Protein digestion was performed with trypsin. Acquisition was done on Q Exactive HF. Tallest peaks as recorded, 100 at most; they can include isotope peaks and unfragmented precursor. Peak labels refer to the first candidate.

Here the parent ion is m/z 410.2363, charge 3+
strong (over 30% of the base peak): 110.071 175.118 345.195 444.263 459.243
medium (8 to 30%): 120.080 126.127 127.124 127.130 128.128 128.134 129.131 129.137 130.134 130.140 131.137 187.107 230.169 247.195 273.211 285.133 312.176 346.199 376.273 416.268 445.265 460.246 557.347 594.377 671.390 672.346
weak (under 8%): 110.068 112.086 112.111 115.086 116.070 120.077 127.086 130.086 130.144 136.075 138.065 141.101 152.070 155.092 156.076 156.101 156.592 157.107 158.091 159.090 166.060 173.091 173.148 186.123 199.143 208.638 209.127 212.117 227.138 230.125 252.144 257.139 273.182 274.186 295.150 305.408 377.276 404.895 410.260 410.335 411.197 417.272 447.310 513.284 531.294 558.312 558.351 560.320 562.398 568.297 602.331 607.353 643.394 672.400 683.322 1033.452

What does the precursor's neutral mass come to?
1227.687 Da = 3 × (m/z − 1.00728).

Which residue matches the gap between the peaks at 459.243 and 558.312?
That is a gap of 99.069, so it matches valine (V) (residue mass 99.068).

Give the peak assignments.
175.118 is y1 +R, 312.176 is y2 +H, 156.592 is y2²⁺, 459.243 is y3 +F, 230.125 is y3²⁺, 558.312 is y4 +V, 345.195 is b1 +[TMT6plex]-D, 444.263 is b2 +V, 557.347 is b3 +I, 671.390 is b4 +N, 157.107 is y1-H2O, 158.091 is y1-NH3, 295.150 is y2-NH3, 416.268 is a2, 643.394 is a4, 257.139 is int FH-CO, 285.133 is int FH, 110.071 is H immonium, 112.086 is R-NH3 immonium, 120.080 is F immonium, 230.169 is cleaved tag, 126.127 is reporter, 127.124 is reporter, 127.130 is reporter, 128.128 is reporter, 128.134 is reporter, 129.131 is reporter, 129.137 is reporter, 130.134 is reporter, 130.140 is reporter, 130.144 is reporter, 131.137 is reporter, 346.199 is b1 13C, 417.272 is a2 13C, 445.265 is b2 13C, 460.246 is y3 13C, 558.351 is b3 13C

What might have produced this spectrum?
{"[TMT6plex]-DVINVFHR": "near certain, 99%"}

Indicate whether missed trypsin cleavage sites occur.
No, none.